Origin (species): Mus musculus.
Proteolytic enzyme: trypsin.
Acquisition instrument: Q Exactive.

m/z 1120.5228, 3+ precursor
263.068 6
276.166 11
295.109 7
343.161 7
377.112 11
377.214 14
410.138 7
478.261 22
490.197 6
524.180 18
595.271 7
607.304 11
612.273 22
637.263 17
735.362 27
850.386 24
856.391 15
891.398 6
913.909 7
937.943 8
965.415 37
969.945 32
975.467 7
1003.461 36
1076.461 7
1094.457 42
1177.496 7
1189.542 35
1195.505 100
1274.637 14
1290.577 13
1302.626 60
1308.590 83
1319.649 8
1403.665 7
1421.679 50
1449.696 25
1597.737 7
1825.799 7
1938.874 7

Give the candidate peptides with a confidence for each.
1. (-17.03)-QESQRPFFWIFM(+15.99)DNLLLTEDDQETTTR (confidence 99%)

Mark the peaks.
1195.505 y10+; 1308.590 y11+; 1302.626 b10+; 1421.679 y12+; 1094.457 y9+; 965.415 y8+; 1003.461 b8+; 1189.542 b9+; 969.945 b15++; 735.362 y6+; 1449.696 b11+; 850.386 y7+; 612.273 b5+; 478.261 y4+; 524.180 int(FM(+15.99)DN); 856.391 b7+; 1274.637 a10+; 377.214 y3+; 1290.577 y11-H2O+; 377.112 int(M(+15.99)DN); 607.304 y5+; 276.166 y2+; 410.138 int(FM(+15.99)D); 343.161 int(DNL); 1177.496 y10-H2O+; 595.271 b9++; 1825.799 b14+; 975.467 a8+; 1938.874 b15+; 295.109 int(FM(+15.99)); 1403.665 y12-H2O+; 490.197 int(M(+15.99)DNL); 263.068 int(M(+15.99)D)